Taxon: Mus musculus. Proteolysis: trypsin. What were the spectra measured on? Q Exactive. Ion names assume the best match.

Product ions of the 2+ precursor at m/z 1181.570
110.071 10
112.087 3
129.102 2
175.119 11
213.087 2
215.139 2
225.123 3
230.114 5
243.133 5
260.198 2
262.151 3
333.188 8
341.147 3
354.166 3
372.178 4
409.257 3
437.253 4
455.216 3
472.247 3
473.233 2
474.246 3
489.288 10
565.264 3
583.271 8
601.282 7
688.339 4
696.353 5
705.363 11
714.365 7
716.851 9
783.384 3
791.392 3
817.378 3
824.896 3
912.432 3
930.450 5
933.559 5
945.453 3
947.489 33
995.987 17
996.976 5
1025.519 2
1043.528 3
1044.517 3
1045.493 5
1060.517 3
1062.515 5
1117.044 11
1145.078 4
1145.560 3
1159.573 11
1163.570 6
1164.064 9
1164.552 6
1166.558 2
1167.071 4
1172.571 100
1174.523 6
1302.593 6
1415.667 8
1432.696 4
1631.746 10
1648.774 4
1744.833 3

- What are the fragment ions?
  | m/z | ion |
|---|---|
| 175.12 | y1 |
| 262.15 | y2 |
| 333.19 | y3 |
| 489.29 | y4 |
| 705.36 | y6 |
| 947.49 | y8 |
| 1062.52 | y9 |
| 1432.70 | y12 |
| 716.85 | y12²⁺ |
| 1648.77 | y14 |
| 824.90 | y14²⁺ |
| 945.45 | y16²⁺ |
| 995.99 | y17²⁺ |
| 1060.52 | y18²⁺ |
| 1117.04 | y19²⁺ |
| 243.13 | b2 |
| 372.18 | b3 |
| 473.23 | b4 |
| 601.28 | b5 |
| 714.37 | b6 |
| 930.45 | b8 |
| 1043.53 | b9 |
| 1415.67 | b12 |
| 1744.83 | b15 |
| 688.34 | y6-NH3 |
| 817.38 | y7-NH3 |
| 1044.52 | y9-H2O |
| 1045.49 | y9-NH3 |
| 1174.52 | y10-NH3 |
| 1302.59 | y11-NH3 |
| 1631.75 | y14-NH3 |
| 225.12 | b2-H2O |
| 354.17 | b3-H2O |
| 455.22 | b4-H2O |
| 583.27 | b5-H2O |
| 696.35 | b6-H2O |
| 783.38 | b7-H2O |
| 912.43 | b8-H2O |
| 1025.52 | b9-H2O |
| 215.14 | a2 |
| 1172.57 | prec-H2O²⁺ |
| 230.11 | int. TQ |
| 112.09 | imm R-NH3 |

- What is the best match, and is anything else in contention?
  {"ELETQISELQEDLESERASR": "very high, 99%"}

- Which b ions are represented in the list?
  b2, b3, b4, b5, b6, b8, b9, b12 and b15.

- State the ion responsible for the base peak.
  The peak at m/z 1172.571 is assigned to prec-H2O²⁺, which represents the whole peptide after loss of water.

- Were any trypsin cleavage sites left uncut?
  Count: 1. Location: after R17.

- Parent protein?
  Myosin-9 (Myh9, Q8VDD5), residues 1108 to 1127.